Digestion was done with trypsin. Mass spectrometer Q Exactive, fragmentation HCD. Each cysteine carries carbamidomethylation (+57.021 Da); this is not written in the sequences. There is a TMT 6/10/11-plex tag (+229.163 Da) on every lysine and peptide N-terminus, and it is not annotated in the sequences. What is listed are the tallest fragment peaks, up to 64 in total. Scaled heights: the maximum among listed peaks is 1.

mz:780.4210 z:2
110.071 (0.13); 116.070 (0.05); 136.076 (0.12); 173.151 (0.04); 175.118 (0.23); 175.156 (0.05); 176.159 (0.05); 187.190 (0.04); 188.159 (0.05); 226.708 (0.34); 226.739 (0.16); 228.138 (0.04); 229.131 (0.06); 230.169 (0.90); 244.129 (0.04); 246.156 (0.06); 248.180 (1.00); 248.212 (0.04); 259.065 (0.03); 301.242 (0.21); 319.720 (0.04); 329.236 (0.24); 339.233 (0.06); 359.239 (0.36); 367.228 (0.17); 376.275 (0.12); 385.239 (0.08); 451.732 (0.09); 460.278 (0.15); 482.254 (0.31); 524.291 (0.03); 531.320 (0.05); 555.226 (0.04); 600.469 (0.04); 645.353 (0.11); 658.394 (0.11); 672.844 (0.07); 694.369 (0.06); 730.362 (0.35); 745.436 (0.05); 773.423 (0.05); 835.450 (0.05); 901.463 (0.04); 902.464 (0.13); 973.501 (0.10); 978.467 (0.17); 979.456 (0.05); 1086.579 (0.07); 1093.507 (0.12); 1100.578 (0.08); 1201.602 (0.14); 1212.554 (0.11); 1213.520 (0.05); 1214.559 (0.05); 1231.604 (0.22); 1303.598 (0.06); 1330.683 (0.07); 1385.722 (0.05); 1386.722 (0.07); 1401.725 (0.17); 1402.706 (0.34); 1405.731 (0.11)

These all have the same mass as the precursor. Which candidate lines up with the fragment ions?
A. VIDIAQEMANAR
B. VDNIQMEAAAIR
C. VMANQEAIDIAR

Answer: C

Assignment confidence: 99%
Ion assignments:
y1: 175.118
y2: 246.156
y3: 359.239
y6: 658.394
y10: 1100.578
y11: 1231.604
b1: 329.236
b2: 460.278
b3: 531.320
b4: 645.353
b5: 773.423
b6: 902.464
b7: 973.501
b8: 1086.579
b9: 1201.602
b11: 1385.722
y2-NH3: 229.131
y11-NH3: 1214.559
a1: 301.242
cleaved tag: 230.169
b11 isotope: 1386.722